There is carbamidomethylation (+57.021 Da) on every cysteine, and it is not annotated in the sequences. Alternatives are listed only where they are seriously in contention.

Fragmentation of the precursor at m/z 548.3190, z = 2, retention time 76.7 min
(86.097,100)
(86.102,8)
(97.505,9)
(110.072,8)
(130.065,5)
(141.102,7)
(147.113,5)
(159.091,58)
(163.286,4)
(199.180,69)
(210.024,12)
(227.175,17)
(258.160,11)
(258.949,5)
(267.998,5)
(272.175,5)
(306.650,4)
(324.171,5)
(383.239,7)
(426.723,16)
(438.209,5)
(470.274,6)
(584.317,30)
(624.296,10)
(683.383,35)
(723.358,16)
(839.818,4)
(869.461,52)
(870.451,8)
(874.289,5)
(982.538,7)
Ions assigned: 147.11 = y1, 383.24 = y3, 470.27 = y4, 584.32 = y5, 683.38 = y6, 869.46 = y7, 982.54 = y8, 227.18 = b2, 426.72 = y7-NH3++, 199.18 = a2, 438.21 = int. VNSH, 86.10 = Imm-L/I, 110.07 = Imm-H, 159.09 = Imm-W
Suggested sequence: LLWVNSHVK (firm)
Mods: none; Chemical formula: C52H82N14O12; Calculated mass: 1094.6237 Da; Error: -0.2 ppm; Share of listed intensity explained: 77%; Backbone bonds with an ion: 7 of 8; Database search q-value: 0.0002; Observed mass: 1094.623 Da; Residues whose order the peaks leave open: H7-V8

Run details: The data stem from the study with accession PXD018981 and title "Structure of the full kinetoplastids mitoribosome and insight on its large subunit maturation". The study covers Leishmania tarentolae and Trypanosoma cruzi cruzi. Digested with trypsin. The peptides were measured on Q Exactive.